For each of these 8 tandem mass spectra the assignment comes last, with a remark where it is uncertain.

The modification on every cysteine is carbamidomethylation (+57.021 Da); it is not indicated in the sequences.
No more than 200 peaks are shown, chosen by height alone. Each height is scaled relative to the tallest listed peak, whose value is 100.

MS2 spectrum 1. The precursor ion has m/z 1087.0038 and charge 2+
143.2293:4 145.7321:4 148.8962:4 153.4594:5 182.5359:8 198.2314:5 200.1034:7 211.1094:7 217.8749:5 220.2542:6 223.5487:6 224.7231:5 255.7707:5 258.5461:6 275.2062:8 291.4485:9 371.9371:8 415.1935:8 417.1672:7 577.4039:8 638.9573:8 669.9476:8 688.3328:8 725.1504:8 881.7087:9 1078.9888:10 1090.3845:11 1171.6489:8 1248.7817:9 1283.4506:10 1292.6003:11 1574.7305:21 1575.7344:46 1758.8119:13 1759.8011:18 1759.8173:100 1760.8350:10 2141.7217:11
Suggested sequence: AQNTPSPGQAQADSSSLEQEK (toss-up)
What each peak is: b2 (200.1034); b4 (415.1935); y12 (1292.6003); y15 (1574.7305); y17 (1758.8119); y17 M+1 (1759.8011)

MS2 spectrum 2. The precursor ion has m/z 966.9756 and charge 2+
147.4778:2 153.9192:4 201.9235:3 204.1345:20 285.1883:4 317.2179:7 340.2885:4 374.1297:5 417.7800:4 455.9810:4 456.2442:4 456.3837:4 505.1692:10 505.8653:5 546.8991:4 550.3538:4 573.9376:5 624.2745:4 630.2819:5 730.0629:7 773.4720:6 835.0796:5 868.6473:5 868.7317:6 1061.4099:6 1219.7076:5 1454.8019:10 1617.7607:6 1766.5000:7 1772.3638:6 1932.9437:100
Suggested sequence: GSNDMQYQHVIETLIGK (very likely)
Error: -2.3 ppm
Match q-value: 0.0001
Protein match: T-complex protein 1 subunit epsilon (Cct5, P80316)
What each peak is: y2 (204.1345); y3 (317.2179); b4 (374.1297); b5 (505.1692); y7 (773.4720); b9 (1061.4099); parent (1932.9437)

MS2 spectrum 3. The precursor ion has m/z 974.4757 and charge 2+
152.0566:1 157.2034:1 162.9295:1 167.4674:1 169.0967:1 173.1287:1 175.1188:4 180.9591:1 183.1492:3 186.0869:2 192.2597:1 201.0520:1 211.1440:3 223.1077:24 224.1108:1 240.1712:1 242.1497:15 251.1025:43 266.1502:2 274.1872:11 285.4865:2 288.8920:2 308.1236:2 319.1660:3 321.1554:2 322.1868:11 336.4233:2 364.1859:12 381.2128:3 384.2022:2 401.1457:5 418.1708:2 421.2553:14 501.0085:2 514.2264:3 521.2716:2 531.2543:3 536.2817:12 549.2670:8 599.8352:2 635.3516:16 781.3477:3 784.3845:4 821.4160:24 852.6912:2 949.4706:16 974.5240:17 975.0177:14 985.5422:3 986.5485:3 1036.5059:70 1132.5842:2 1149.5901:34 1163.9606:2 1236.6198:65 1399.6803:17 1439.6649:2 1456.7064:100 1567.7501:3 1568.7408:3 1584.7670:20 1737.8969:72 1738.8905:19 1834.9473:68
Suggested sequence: SYIQGYSLSQADVDVFR (near certain)
Error: -0.3 ppm
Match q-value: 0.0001
Protein match: Cysteine--tRNA ligase, cytoplasmic (Cars1, Q9ER72)
What each peak is: y1 (175.1188); internal-QG (186.0869); a2 (223.1077); a2 M+1 (224.1108); internal-IQ (242.1497); b2 (251.1025); internal-GYS (308.1236); y2 (322.1868); b3 (364.1859); y3 (421.2553); a5 (521.2716); b5-H2O (531.2543); y4 (536.2817); b5 (549.2670); y5 (635.3516); b7-H2O (781.3477); y7 (821.4160); y8 (949.4706); y9 (1036.5059); y10 (1149.5901); y11 (1236.6198); y12 (1399.6803); y13 (1456.7064); y14-NH3 (1567.7501); y14-NH3 M+1 (1568.7408); y14 (1584.7670)

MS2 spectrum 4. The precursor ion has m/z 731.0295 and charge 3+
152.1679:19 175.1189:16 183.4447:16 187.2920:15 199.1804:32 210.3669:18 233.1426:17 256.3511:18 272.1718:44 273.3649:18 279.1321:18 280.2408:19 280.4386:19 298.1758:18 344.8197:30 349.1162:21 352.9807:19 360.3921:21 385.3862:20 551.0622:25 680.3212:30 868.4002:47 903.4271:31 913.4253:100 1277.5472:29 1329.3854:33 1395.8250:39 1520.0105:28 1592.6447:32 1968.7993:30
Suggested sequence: LASDPQDSVPISLSTSTSETR (toss-up)
What each peak is: y1 (175.1189); internal-PIS (298.1758); y6 (680.3212); y8 (868.4002); b9 (913.4253)

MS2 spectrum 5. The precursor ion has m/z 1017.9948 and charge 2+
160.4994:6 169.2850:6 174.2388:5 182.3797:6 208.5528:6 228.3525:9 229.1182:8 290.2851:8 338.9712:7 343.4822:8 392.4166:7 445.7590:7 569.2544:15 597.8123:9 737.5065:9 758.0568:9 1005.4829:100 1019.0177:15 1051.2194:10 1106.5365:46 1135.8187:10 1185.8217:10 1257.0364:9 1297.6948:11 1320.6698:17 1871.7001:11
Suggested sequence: EGTVEAQTLTPSDLSGSSQK (toss-up)
What each peak is: internal-VE (229.1182); b6-H2O (569.2544); y10 (1005.4829); y11 (1106.5365); y13 (1320.6698)

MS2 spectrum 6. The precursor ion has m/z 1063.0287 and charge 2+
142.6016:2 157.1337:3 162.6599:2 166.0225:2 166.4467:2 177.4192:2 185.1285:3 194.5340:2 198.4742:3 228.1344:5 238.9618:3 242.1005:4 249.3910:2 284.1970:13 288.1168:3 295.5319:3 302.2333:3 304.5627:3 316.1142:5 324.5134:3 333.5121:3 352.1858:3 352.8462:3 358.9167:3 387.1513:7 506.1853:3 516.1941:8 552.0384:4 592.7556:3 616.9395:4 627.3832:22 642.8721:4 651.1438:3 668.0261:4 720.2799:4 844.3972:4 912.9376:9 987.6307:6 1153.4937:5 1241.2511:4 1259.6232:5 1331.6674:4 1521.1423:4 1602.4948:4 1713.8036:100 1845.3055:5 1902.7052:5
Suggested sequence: ALVQPNGDAGSNTSGEPLLER (very likely)
Error: -0.9 ppm
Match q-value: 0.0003
Protein match: Pseudouridylate synthase RPUSD2 (Rpusd2, Q149F1)
What each peak is: a2 (157.1337); b2 (185.1285); internal-VQ (228.1344); b3 (284.1970); y5 (627.3832); y12 (1259.6232); y17 (1713.8036)

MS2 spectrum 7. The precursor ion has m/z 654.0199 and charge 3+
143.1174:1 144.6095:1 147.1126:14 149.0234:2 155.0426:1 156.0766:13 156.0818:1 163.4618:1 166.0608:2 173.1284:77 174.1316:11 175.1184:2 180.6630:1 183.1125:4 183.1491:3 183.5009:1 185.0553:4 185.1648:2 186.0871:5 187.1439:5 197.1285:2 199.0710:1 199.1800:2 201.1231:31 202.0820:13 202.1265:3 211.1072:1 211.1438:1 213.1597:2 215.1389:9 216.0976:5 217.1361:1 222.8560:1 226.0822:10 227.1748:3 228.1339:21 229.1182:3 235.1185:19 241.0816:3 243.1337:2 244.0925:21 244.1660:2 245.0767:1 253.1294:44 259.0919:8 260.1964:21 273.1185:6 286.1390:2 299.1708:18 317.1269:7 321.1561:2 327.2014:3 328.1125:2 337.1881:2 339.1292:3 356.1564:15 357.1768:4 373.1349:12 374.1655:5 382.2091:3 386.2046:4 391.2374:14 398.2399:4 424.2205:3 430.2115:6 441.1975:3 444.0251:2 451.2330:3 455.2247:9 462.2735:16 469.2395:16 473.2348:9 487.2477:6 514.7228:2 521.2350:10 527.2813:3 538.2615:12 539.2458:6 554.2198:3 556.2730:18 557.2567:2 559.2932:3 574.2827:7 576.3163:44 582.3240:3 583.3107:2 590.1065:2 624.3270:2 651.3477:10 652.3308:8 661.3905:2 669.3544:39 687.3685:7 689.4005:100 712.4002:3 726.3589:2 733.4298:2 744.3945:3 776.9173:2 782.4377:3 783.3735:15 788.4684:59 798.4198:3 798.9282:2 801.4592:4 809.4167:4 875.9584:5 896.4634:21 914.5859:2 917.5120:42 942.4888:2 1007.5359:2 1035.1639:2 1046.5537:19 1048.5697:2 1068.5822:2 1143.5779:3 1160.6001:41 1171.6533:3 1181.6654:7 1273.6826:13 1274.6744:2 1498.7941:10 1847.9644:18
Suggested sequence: SLSNATIINEEVLNAMLK (near certain)
Error: +1.6 ppm
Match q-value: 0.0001
What each peak is: y1 (147.1126); a2 (173.1284); a2 M+1 (174.1316); b2-H2O (183.1125); internal-VL-CO (185.1648); internal-NA (186.0871); internal-TI-CO (187.1439); internal-TI-H2O (197.1285); internal-II-CO (199.1800); b2 (201.1231); internal-SN (202.0820); b2 M+1 (202.1265); internal-EV-H2O (211.1072); internal-VL (213.1597); internal-TI (215.1389); internal-NE-CO (216.0976); internal-NE-H2O (226.0822); internal-II (227.1748); internal-IN (228.1339); internal-EV (229.1182); internal-EE-H2O (241.0816); internal-NE (244.0925); internal-EE (259.0919); y2 (260.1964); internal-SNA (273.1185); internal-LNA (299.1708); internal-NAM (317.1269); internal-VLN (327.2014); internal-INE (357.1768); internal-NEE (373.1349); internal-SNAT (374.1655); internal-LSNA (386.2046); y3 (391.2374); internal-VLNA (398.2399); internal-LNAM (430.2115); b5-H2O (455.2247); y4 (462.2735); b5 (473.2348); b6-H2O (556.2730); b6-NH3 (557.2567); y5-NH3 (559.2932); b6 (574.2827); y5 (576.3163); b7-H2O (669.3544); b7 (687.3685); y6 (689.4005); b8-H2O (782.4377); y7 (788.4684); y8 (917.5120); y9 (1046.5537); y10-NH3 (1143.5779); y10 (1160.6001); y11 (1273.6826)

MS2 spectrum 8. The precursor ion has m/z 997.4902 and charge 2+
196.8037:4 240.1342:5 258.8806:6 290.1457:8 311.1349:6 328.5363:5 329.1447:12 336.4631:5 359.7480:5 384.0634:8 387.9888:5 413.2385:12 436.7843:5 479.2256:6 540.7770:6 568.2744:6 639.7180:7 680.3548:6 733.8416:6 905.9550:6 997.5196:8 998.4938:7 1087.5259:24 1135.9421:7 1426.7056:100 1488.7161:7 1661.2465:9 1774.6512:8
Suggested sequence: SPGSPAAPELPIETELDDR (toss-up)
What each peak is: internal-PAA (240.1342); y2 (290.1457); b4-H2O (311.1349); b4 (329.1447); b6-H2O (479.2256); b7 (568.2744); y9 (1087.5259); y12 (1426.7056)

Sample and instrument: Sample origin: Mus musculus. Digestion of the proteins employed trypsin. Acquisition was done on Q Exactive HF. The software merged each recognised isotope cluster into one peak at charge 1.